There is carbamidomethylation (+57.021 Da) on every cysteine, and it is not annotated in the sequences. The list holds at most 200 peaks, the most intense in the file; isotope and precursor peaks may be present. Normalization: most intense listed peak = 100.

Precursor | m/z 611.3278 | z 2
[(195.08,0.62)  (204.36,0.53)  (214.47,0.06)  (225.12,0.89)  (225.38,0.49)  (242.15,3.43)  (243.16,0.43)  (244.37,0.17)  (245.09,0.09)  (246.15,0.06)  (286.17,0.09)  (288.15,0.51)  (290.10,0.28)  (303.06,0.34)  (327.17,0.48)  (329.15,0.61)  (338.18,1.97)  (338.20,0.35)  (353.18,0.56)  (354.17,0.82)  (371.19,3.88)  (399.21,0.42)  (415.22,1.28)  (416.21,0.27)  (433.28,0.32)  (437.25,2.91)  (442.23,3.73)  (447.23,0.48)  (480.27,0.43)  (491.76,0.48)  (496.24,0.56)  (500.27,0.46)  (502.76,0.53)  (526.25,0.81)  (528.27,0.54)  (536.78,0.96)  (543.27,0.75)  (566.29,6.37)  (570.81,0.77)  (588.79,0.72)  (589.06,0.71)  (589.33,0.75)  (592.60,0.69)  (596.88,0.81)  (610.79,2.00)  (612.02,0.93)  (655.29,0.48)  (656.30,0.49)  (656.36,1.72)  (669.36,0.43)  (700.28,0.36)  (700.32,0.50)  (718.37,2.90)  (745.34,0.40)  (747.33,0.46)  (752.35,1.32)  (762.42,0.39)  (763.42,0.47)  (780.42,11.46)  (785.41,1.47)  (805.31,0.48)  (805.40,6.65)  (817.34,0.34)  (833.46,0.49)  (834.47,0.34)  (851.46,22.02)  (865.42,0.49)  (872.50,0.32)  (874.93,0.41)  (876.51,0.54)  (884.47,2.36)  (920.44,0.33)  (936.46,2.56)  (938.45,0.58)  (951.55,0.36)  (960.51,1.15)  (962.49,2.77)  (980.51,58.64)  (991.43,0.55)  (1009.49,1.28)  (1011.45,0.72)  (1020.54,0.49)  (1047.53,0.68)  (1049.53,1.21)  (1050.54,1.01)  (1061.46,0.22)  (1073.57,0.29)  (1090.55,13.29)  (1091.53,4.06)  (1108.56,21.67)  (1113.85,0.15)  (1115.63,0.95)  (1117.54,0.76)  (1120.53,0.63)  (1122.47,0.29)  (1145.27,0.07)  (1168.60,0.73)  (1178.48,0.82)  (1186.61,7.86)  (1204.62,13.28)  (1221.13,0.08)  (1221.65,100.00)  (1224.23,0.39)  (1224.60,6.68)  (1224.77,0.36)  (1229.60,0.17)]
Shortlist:
  IQEAK(+86.04)EVYR, probability 90%
Formula: C54H88N14O18; Share of listed intensity explained: 77%; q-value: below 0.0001; Source protein: Nicotinamide phosphoribosyltransferase (Nampt, Q99KQ4); Protein positions: 80-88; Neutral mass: 1220.641 Da
Marked peaks: b(2)-NH3+ 225.12 | b(2)+ 242.15 | y(2)+ 338.18 | b(3)-H2O+ 353.18 | b(3)-NH3+ 354.17 | b(3)+ 371.19 | int(EAK(+86.04)) 415.22 | y(3)+ 437.25 | b(4)+ 442.23 | y(4)+ 566.29 | b(5)+ 656.36 | y(5)-H2O+ 762.42 | y(5)+ 780.42 | b(6)+ 785.41 | y(6)-H2O+ 833.46 | y(6)+ 851.46 | b(7)+ 884.47 | y(7)-H2O+ 962.49 | y(7)+ 980.51 | b(8)+ 1047.53 | y(8)-H2O+ 1090.55 | y(8)-NH3+ 1091.53 | y(8)+ 1108.56 | precursor+ 1221.65

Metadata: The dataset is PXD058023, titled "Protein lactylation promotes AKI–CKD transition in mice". The biological material was derived from Mus musculus. Conditions of this sample: material: kidney. Enzyme used for proteolysis: trypsin. Mass spectrometer: timsTOF Pro. The software merged each recognised isotope cluster into one peak at charge 1.